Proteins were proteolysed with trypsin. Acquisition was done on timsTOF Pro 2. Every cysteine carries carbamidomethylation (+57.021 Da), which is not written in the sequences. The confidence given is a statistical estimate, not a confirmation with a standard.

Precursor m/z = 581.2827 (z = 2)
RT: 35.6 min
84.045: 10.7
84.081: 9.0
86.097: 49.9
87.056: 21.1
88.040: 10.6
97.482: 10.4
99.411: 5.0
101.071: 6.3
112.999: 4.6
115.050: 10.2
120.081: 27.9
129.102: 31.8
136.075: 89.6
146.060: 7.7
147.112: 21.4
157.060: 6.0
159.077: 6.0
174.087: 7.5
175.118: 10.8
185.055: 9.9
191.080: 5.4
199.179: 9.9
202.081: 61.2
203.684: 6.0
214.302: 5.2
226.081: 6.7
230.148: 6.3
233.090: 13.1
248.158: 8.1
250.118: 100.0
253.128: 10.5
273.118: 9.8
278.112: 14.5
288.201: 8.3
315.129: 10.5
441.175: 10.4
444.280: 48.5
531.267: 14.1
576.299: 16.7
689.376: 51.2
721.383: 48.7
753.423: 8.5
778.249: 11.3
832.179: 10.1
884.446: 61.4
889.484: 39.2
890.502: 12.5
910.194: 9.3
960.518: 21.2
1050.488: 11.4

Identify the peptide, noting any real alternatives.
NYYYNPVTK
Confidence: 99%

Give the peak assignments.
84.081 imm(K-NH3)
87.056 a1
129.102 y1-H2O
136.075 imm(Y)
147.112 y1
230.148 y2-H2O
248.158 y2
250.118 a2
278.112 b2
441.175 b3
444.280 y4
721.383 y6
884.446 y7

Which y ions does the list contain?
y1, y2, y4, y6 and y7.

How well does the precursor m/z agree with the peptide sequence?
From the calculated m/z, 581.2824, an error of +0.5 ppm follows.

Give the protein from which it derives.
WW domain-containing protein (GSPATT00004450001, A0BCT9), residues 160 to 168; it is shared, with other genes numbering 1.